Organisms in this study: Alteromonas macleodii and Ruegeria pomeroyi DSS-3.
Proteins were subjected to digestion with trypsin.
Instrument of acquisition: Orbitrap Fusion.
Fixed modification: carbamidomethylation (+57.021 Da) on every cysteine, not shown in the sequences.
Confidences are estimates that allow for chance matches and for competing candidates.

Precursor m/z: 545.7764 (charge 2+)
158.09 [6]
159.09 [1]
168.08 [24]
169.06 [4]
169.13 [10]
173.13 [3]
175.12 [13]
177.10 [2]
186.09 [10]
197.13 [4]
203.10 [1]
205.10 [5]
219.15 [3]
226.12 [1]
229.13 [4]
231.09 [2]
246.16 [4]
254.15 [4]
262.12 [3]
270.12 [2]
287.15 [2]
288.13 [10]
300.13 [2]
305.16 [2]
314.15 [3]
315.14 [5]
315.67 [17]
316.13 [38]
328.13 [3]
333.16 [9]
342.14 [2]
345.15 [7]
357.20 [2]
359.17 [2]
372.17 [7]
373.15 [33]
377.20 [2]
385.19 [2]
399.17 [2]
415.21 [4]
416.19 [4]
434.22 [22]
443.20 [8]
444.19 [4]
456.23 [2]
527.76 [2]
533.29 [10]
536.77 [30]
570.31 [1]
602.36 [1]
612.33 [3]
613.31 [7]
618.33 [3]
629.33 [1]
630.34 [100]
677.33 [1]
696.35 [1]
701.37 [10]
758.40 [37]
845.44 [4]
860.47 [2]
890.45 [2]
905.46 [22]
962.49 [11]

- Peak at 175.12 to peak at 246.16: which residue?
  The distance between the peaks is 71.04, which fits the residue mass of alanine (A), 71.04.

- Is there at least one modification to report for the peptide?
  No, none.

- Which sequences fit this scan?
  QGFGAPVGMAR
Reliability: firm

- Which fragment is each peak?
  y6: 630.34
b3-17: 316.13
y8: 758.40
b4-17: 373.15
p-18^2+: 536.77
b2-18: 168.08
y9: 905.46
y4: 434.22
y6^2+: 315.67
y1: 175.12
y10: 962.49
b2: 186.09
int PV-28: 169.13
y7: 701.37
y5: 533.29
b3: 333.16
b5-18: 443.20
b4-18: 372.17
y6-17: 613.31
a2: 158.09
int GF: 205.10
b3-18: 315.14
y2: 246.16
int PVG: 254.15
b2-17: 169.06
int PV: 197.13
y2-17: 229.13
b5-17: 444.19
int GFG: 262.12
int GF-28: 177.10
a3: 305.16
int PVGM: 385.19
int PVGMA: 456.23
y3: 377.20
b8-18: 696.35
int GAP: 226.12

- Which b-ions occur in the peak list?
  b2 and b3.

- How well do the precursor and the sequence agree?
  Error -0.6 ppm vs. calculated m/z 545.7768.

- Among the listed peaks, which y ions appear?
  y1, y2, y3, y4, y5, y6, y7, y8, y9 and y10.